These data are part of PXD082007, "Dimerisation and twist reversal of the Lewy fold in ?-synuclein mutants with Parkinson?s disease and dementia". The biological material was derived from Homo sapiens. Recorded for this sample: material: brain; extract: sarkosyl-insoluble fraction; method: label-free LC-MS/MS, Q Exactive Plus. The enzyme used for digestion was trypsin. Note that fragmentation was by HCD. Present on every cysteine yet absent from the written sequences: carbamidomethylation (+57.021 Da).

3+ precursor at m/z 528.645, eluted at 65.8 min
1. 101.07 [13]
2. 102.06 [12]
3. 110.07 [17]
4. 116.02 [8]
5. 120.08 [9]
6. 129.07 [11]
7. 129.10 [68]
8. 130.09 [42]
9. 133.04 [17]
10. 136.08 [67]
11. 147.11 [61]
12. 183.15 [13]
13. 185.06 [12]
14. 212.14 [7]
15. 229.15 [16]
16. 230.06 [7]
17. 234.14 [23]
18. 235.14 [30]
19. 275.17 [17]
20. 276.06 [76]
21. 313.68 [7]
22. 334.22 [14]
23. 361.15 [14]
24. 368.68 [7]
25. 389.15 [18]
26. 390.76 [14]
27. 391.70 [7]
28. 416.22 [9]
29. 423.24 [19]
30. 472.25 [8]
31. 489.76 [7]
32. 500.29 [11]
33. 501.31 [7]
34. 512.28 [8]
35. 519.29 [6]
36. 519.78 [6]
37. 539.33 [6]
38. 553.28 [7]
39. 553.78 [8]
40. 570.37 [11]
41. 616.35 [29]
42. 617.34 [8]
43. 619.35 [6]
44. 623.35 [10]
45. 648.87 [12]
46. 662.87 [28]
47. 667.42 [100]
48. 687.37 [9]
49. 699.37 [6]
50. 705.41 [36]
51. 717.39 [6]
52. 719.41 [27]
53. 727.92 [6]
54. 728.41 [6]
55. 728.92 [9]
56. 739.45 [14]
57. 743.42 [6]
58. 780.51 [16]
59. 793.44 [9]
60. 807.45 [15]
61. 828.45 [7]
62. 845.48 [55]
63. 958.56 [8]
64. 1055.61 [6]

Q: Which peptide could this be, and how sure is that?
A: RSATLPLPARSSSLK (99%)

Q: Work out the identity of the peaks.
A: 147.11 (y1 +K); 845.48 (y8); 423.24 (y8^2+); 958.56 (y9 +L); 1055.61 (y10 +P); 416.22 (b4); 313.68 (b6^2+ +LP); 739.45 (b7 +L); 619.35 (b12^2+); 662.87 (b13^2+ +S); 719.41 (b14^2+ +L); 129.10 (y1-H2O); 130.09 (y1-NH3); 828.45 (y8-NH3); 705.41 (y14-H2O^2+); 512.28 (b5-NH3)